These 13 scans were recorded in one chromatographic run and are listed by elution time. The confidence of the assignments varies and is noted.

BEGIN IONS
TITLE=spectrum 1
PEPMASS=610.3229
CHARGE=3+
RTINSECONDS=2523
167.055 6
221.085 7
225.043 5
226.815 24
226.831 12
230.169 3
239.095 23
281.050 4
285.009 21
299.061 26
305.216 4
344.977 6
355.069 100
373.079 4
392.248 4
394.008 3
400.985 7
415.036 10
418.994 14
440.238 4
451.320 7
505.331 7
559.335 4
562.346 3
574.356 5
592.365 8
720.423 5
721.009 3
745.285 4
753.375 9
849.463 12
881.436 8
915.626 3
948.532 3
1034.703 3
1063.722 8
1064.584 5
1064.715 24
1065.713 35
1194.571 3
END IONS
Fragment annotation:
440.238: y3
753.375: y6
881.436: y7
392.248: b1
505.331: b2
592.365: b3
720.423: b4
849.463: b5
948.532: b6
574.356: b3-18
305.216: intact tag
Matches:
1. (+304.21)-SLSQEVQNAQHQR: 0.90
Modified residues: a TMTpro tag on the N-terminus; Molecular formula: C69[13C]7H126N24[15N]2O26; Share of listed intensity explained: 15%; Specificity: one end was not made by the enzyme; Order not shown by the fragments: N8-Q10, H11-R13

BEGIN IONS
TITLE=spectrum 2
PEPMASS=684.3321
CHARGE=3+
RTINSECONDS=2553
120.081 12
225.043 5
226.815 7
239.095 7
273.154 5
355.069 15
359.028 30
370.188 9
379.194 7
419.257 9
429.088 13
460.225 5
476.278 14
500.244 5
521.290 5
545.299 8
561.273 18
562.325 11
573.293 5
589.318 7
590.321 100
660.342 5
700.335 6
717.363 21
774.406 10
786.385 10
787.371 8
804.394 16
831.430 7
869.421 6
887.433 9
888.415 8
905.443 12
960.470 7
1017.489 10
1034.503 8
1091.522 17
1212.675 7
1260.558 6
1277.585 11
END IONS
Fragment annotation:
460.225: y4
561.273: y5
660.342: y6
717.363: y7
804.394: y8
887.433: y9
1034.503: y10
1091.522: y11
1277.585: y13
419.257: b1
476.278: b2
590.321: b3
774.406: b5
831.430: b6
960.470: b7
1017.489: b8
700.335: y7-17
786.385: y8-18
787.371: y8-17
869.421: y9-18
1260.558: y13-17
573.293: b3-17
562.325: a3
120.081: imm. F
Matches:
1. (+304.21)-NGNPSGEGFT(-18.01)SGVTNNGR: 0.80

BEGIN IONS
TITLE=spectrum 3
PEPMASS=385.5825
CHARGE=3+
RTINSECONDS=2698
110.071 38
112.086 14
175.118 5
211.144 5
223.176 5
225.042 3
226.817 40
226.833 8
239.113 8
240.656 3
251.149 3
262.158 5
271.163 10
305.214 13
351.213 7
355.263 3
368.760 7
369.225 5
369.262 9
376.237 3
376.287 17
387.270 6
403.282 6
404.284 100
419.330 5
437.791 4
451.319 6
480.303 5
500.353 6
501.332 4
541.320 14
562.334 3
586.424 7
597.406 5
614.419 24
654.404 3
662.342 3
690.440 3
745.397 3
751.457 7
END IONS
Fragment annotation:
175.118: y1
541.320: y4
271.163: y4^2
654.404: y5
751.457: y6
404.284: b1
501.332: b2
614.419: b3
262.158: y4-18^2
376.287: a1
586.424: a3
211.144: internal PL
369.262: internal LVR
112.086: imm. R-17
305.214: intact tag
Matches:
1. (+304.21)-VPLVRE(-18.01)R: 0.85
Modified residues: a TMTpro tag on the N-terminus and dehydration on E6; Molecular formula: C46[13C]7H92N14[15N]2O12; Share of listed intensity explained: 56%; Order not shown by the fragments: V4-E6

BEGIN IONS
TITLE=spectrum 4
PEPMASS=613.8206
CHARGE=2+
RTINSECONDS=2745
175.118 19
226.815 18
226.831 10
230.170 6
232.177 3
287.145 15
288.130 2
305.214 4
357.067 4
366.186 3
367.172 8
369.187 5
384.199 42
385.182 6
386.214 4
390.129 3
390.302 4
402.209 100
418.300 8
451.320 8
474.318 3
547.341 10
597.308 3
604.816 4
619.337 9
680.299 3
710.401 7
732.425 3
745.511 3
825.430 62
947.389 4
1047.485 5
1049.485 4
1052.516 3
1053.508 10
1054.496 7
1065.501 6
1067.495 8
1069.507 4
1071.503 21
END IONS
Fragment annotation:
175.118: y1
402.209: y3
680.299: y5
418.300: b1
547.341: b2
710.401: b3
825.430: b4
1052.516: b6
384.199: y3-18
385.182: y3-17
390.302: a1
604.816: precursor-18^2
305.214: intact tag
Matches:
1. (+304.21)-LEYDP(+15.99)NR: 0.25
2. (+304.21)-IEYDP(+15.99)NR: 0.25

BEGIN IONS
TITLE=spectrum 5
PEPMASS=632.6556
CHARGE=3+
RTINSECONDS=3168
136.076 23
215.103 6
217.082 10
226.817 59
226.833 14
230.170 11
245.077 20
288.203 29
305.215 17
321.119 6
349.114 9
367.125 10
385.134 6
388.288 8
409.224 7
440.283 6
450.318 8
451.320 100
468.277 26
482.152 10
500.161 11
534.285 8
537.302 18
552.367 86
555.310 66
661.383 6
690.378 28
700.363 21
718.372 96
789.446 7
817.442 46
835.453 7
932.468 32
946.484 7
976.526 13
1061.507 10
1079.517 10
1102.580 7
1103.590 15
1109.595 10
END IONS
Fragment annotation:
451.320: y1
552.367: y2
835.453: y5
1079.517: y7
468.277: b1
555.310: b2
718.372: b3
817.442: b4
932.468: b5
1061.507: b6
409.224: y5-18^2
946.484: y6-18
537.302: b2-18
700.363: b3-18
440.283: a1
690.378: a3
789.446: a4
215.103: internal VD
217.082: internal DE-28
245.077: internal DE
385.134: internal N(-17.03)GET
136.076: imm. Y
305.215: intact tag
Matches:
1. (+304.21)-YSYVDEN(-17.03)GETK(+304.21): 0.70

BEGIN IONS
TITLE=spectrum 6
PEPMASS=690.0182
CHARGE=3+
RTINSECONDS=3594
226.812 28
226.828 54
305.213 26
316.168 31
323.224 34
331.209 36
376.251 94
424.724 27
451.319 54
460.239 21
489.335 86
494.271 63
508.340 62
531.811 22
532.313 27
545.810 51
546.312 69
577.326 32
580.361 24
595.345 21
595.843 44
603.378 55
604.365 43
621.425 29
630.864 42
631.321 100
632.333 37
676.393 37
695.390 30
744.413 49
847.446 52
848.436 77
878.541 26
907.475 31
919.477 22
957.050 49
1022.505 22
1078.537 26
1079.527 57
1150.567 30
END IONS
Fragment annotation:
331.209: y3
494.271: y4
316.168: y5^2
744.413: y6
907.475: y7
1022.505: y8
1079.527: y9
1150.567: y10
376.251: b1
489.335: b2
603.378: b3
847.446: b5
305.213: intact tag
Matches:
1. (+304.21)-AINEDAAGN(+0.98)YIHYGVR: 0.50
2. (+304.21)-AIN(+0.98)EDAAGNYIHYGVR: 0.45

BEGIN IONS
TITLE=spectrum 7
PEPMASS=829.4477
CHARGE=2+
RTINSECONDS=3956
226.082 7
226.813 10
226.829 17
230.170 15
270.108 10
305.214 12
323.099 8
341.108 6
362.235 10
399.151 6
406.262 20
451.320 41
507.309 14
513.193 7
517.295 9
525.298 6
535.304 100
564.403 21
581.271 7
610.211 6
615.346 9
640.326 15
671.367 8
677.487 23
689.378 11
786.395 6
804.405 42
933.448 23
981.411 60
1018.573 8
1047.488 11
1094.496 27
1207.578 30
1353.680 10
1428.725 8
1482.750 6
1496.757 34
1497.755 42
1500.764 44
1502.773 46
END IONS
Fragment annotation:
451.320: y1
564.403: y2
677.487: y3
1018.573: y6
362.235: b1
525.298: b2
640.326: b3
981.411: b6
1094.496: b7
1207.578: b8
305.214: intact tag
Matches:
1. (+304.21)-GYDD(-18.01)EDILK(+304.21): 0.40
2. (+304.21)-GYDDED(-18.01)ILK(+304.21): 0.30
3. (+304.21)-GYDDE(-18.01)DILK(+304.21): 0.15

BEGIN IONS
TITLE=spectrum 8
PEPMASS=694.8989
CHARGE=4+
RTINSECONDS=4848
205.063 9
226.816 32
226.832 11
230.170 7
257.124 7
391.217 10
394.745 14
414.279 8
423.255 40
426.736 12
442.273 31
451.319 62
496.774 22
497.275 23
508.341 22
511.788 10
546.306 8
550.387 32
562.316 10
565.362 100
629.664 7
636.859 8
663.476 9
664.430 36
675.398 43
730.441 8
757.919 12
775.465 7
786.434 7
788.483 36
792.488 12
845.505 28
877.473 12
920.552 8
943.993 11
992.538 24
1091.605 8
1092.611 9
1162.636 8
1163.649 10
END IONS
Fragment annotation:
451.319: y1
550.387: y2
663.476: y3
442.273: b1
391.217: b4^2
426.736: b5^2
511.788: b7^2
636.859: b9^2
757.919: b11^2
786.434: b12^2
943.993: b14^2
629.664: b14^3
414.279: a1
Matches:
1. (+304.21)-HPNQALGLHLEGPW(+31.99)LNLVK(+304.21): 0.85
Modified residues: a TMTpro tag on the N-terminus, dioxidation on W14 and a TMTpro tag on K19; Molecular formula: C115[13C]14H204N30[15N]4O33; Share of listed intensity explained: 28%; Order not shown by the fragments: P2-Q4, L6-G7, L8-H9, L10-E11, P13-W14, L15-N16

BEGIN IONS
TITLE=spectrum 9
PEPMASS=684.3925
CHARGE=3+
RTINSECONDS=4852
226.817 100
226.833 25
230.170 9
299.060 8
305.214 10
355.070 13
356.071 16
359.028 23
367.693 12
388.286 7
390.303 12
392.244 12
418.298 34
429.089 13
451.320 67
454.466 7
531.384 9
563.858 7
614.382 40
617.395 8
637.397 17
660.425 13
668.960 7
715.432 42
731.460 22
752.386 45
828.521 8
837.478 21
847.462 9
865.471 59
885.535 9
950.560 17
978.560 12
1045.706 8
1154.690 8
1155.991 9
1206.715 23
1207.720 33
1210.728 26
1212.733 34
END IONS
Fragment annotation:
451.320: y1
614.382: y2
715.432: y3
828.521: y4
885.535: y5
392.244: b1
752.386: b4
865.471: b5
978.560: b6
847.462: b5-18
837.478: a5
950.560: a6
305.214: intact tag
Matches:
1. (+304.21)-SW(+15.99)TGLISTGITYK(+304.21): 0.70

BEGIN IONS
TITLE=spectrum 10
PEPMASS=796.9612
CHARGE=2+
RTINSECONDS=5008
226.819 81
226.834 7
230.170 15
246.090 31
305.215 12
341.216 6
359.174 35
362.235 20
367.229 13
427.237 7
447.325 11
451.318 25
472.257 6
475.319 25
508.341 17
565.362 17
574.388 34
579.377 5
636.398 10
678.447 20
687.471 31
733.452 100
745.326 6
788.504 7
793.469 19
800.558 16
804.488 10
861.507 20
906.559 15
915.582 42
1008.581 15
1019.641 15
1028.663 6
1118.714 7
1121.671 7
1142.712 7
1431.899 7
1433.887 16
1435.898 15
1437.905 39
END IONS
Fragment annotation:
451.318: y1
508.341: y2
579.377: y3
636.398: y4
733.452: y5
804.488: y6
861.507: y7
1008.581: y8
1121.671: y9
246.090: b2
359.174: b3
472.257: b4
341.216: internal NLI
305.215: intact tag
Matches:
1. MNLILFGAPGAGK(+304.21): 0.99
Modified residues: a TMTpro tag on K13; Molecular formula: C67[13C]7H122N16[15N]2O18S; Share of listed intensity explained: 37%; Order not shown by the fragments: M1-N2

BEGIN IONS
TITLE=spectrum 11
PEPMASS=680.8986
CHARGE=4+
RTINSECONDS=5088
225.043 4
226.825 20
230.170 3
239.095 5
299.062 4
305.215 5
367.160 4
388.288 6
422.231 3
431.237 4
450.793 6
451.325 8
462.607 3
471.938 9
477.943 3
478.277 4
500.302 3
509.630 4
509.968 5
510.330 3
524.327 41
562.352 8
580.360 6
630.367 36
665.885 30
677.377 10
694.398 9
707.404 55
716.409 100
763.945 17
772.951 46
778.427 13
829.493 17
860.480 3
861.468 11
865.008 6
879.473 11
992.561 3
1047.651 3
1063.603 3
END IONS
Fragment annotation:
580.360: y2
677.377: y3
778.427: y4
879.473: y5
992.561: y6
1063.603: y7
450.793: b2^2
1047.651: b3
524.327: b3^2
630.367: b5^2
665.885: b6^2
716.409: b7^2
772.951: b8^2
829.493: b9^2
865.008: b10^2
562.352: y2-18
861.468: y5-18
431.237: y5-18^2
707.404: b7-18^2
763.945: b8-18^2
305.215: intact tag
Matches:
1. (+304.21)-K(+304.21)YFPDATILALTTN(-17.03)EK(+304.21): 0.70

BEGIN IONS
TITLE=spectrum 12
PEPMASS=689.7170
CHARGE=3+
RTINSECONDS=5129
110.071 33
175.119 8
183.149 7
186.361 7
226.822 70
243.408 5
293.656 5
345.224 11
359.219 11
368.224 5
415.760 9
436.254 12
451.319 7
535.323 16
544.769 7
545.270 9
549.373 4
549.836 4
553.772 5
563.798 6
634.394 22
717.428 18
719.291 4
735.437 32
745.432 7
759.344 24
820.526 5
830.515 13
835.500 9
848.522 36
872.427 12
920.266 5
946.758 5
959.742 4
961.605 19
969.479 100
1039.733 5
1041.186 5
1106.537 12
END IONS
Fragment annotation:
175.119: y1
345.224: y3
759.344: y7
872.427: y8
969.479: y9
1106.537: y10
553.772: y10^2
436.254: b1
535.323: b2
634.394: b3
735.437: b4
848.522: b5
961.605: b6
549.836: b7^2
544.769: y10-18^2
717.428: b4-18
830.515: b5-18
820.526: a5
110.071: imm. H
545.270: y10-18^2 iso1
Matches:
1. (+304.21)-MVVTLIHPIAMD(-18.01)DGLR: 0.45
2. (+304.21)-MVVTLIHPIAMDD(-18.01)GLR: 0.45

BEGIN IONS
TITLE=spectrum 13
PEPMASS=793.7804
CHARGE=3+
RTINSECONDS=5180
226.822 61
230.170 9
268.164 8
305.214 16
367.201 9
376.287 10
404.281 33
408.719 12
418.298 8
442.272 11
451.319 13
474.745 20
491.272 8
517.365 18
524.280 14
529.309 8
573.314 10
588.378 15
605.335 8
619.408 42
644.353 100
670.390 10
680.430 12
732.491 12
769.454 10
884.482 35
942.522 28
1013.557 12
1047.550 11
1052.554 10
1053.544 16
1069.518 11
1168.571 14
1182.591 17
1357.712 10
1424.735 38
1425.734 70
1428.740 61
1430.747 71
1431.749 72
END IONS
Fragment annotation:
451.319: y1
619.408: y3
732.491: y4
670.390: b3
769.454: b4
884.482: b5
305.214: intact tag
Matches:
1. (+304.21)-FAFVDPASTSGYVLPAK(+304.21) as its M+1 isotope: 0.90
Modified residues: a TMTpro tag on the N-terminus and a TMTpro tag on K17; Molecular formula: C100[13C]14H174N20[15N]4O30; Share of listed intensity explained: 14%; Order not shown by the fragments: F1-F3, P6-V13, P15-A16

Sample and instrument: Digestion protease: trypsin. Source instrument: Orbitrap Fusion Lumos.